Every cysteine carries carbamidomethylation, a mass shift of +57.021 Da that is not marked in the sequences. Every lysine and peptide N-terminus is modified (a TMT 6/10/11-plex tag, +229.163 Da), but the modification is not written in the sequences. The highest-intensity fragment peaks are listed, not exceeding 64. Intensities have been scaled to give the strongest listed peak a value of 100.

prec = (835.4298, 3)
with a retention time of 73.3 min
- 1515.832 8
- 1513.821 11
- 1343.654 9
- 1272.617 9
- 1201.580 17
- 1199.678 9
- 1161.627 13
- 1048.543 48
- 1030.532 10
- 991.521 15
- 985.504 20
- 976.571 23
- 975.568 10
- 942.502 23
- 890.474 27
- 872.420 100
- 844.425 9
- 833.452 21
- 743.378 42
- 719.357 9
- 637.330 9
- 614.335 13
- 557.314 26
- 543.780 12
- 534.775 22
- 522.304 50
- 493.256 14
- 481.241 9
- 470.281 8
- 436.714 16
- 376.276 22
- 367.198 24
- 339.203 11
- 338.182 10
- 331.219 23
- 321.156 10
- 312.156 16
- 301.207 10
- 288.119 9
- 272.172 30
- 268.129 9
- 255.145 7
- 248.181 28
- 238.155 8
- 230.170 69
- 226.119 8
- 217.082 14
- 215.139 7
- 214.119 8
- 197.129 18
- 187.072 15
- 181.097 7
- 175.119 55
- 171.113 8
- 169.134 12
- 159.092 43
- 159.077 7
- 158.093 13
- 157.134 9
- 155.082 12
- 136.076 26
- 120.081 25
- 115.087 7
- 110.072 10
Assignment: TPEGEELTDAAIGTGPVDAIYR (99%)
Mass error: +1.2 ppm; Cleavages seen: 17 of 21; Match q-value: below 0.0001
Peaks accounted for:
872.42 b6
230.17 cleaved tag
175.12 y1
522.30 y4
1048.54 y10
743.38 b5
890.47 y8
136.08 imm(Y)
557.31 b3
331.22 b1
833.45 y7
985.50 b7
197.13 int. PV
1201.58 b9
312.16 int. PVD
187.07 int. EG
991.52 y9
217.08 int. TD
614.34 b4
158.09 y1-NH3
1161.63 y11
155.08 int. GP
169.13 int. PV-CO
1030.53 y10-H2O
321.16 y2-NH3
338.18 y2
288.12 int. TDA
637.33 y5
1272.62 b10
1343.65 b11
844.43 a6
171.11 int. IG
215.14 int. LT
159.08 int. GT

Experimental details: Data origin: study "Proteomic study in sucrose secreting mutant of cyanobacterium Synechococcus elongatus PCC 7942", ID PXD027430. organism=Synechococcus elongatus PCC 7942 = FACHB-805. Protein pellets digested with trypsin in ammonium bicarbonate/trifluoroethanol after TCEP/iodoacetamide; C18 StageTip cleanup; TMT labelling, pooled, SepPak cleanup; nanoLC C18 125 min gradient; Q Exactive HF-X, top-10 HCD. Sample conditions: strain: PCC 7942. Proteins were digested with trypsin.